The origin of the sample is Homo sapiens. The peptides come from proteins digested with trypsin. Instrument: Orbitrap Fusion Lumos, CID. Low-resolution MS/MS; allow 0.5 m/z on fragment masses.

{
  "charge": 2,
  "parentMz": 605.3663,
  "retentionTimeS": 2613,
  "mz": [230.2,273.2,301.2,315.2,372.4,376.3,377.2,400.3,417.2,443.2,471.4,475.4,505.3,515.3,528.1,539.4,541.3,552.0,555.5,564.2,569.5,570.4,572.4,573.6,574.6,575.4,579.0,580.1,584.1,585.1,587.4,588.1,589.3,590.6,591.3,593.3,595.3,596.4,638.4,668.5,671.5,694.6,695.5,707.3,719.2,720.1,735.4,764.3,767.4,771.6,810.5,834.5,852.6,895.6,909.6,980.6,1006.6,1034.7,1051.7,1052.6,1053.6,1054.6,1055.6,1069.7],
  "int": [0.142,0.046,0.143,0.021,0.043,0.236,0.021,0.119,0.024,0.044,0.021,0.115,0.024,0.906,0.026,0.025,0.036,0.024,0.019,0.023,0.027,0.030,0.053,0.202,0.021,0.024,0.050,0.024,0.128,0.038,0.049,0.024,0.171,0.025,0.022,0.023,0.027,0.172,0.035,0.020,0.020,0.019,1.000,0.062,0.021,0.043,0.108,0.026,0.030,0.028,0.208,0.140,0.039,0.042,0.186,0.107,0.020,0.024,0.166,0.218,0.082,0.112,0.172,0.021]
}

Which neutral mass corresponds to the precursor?
Applying (m/z − 1.00728) × 2 yields 1208.718 Da.

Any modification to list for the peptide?
Yes. Reportable: a TMT 6/10/11-plex tag on the N-terminus and a TMT 6/10/11-plex tag on K7.

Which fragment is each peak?
y1 at 376.3, y2 at 475.4, y3 at 638.4, y4 at 695.5, y5 at 810.5, y6 at 909.6, b1 at 301.2, b2 at 400.3, b3 at 515.3, b4 at 572.4, b5 at 735.4, b6 at 834.5, a1 at 273.2, a2 at 372.4, precursor-18^2+ at 596.4, y1 isotope at 377.2

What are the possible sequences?
1. (+229.16)-AVDGYVK(+229.16): confident

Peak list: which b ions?
b1, b2, b3, b4, b5 and b6.

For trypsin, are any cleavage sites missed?
It has none.

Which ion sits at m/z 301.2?
That's b1 at m/z 301.2, in other words the first residue (A), charge 1+.

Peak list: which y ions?
y1, y2, y3, y4, y5 and y6.